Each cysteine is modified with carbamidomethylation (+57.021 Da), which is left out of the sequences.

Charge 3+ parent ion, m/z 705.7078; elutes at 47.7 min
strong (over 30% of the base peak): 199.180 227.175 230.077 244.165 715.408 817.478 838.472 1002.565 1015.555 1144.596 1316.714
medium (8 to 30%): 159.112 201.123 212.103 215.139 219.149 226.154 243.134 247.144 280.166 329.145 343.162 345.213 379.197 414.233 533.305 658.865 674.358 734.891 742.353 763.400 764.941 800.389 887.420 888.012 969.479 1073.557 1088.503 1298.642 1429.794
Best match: LLESFGPNLEGYSHLITPK, probable
Modifications: none
Elemental formula: C98H151N23O29
Calculated monoisotopic mass: 2114.1048 Da
Matched intensity: 35%
Bond coverage: 7 of 18
From protein: Serine/threonine-protein kinase TOR1 (TOR1, P35169)
Location: 1060-1078
Species: Saccharomyces cerevisiae
Fragment assignments:
* 199.180 = a2
* 226.154 = y2-H2O
* 227.175 = b2
* 244.165 = y2
* 345.213 = y3
* 734.891 = y13^2
* 763.400 = y14^2
* 1015.555 = y9
* 1144.596 = y10

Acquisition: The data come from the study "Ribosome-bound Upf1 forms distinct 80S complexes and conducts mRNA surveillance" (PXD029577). The sample was sourced from Saccharomyces cerevisiae. Conditions of this sample: method: Orbitrap Fusion Lumos, C-terminal FLAG tag dataset. Proteins were subjected to digestion with trypsin.